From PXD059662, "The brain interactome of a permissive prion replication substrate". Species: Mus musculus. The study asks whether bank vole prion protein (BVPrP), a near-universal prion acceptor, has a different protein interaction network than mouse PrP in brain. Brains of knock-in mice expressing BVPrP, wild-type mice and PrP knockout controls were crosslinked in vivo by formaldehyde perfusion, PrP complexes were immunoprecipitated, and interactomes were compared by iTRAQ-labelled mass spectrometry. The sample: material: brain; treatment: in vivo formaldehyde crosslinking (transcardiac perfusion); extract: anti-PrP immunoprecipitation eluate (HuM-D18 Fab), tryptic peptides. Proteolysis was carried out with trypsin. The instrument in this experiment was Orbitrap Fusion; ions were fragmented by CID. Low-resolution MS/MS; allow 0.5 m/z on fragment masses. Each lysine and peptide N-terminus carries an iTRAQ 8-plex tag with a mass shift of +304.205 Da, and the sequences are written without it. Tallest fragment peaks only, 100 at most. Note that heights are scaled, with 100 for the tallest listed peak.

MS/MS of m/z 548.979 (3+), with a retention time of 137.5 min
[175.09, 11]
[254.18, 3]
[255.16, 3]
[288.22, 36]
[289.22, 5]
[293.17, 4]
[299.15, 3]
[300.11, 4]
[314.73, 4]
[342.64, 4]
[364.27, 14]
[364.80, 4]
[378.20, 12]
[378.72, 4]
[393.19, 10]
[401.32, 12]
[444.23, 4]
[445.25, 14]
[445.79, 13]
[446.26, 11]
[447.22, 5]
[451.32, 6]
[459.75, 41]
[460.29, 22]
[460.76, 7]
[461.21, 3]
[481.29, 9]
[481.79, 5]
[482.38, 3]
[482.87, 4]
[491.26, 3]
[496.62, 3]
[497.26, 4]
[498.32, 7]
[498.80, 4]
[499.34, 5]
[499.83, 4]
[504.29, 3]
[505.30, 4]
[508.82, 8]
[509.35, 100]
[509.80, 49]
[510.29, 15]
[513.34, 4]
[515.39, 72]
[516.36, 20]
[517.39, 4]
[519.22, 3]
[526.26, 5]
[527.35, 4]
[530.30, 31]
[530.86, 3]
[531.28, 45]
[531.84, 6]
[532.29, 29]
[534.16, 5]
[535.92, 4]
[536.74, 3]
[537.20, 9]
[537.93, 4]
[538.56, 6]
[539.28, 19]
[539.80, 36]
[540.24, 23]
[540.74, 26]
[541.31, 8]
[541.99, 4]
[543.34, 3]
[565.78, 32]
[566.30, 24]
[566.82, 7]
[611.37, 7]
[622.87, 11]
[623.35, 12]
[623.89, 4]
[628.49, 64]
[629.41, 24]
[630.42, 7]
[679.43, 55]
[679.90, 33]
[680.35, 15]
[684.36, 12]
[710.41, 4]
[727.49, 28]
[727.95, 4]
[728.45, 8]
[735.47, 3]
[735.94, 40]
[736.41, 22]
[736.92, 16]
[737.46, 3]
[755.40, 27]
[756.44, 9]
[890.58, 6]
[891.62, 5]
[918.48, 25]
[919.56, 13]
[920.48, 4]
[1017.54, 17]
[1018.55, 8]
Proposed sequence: SYEAYVLNIIR (prob. 99%)
PTMs: only the fixed ones; Bonds covered: 8 of 10; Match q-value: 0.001; From protein: Sodium/potassium-transporting ATPase subunit beta-1 (Atp1b1, P14094); Protein's organism: Mus musculus; Measured neutral mass: 1643.915 Da; Order not fixed by the main ion series: S1-E3
What each peak is: 175.09 = y1; 288.22 = y2; 401.32 = y3; 515.39 = y4; 628.49 = y5; 314.73 = y5++; 727.49 = y6; 890.58 = y7; 445.79 = y7++; 481.29 = y8++; 684.36 = b3; 755.40 = b4; 918.48 = b5; 459.75 = b5++; 1017.54 = b6; 509.35 = b6++; 565.78 = b7++; 622.87 = b8++; 679.43 = b9++; 735.94 = b10++; 498.32 = y4-NH3; 364.27 = a1 or y6++; 516.36 = y4 13C; 629.41 = y5 13C; 756.44 = b4 13C; 919.56 = b5 13C; 1018.55 = b6 13C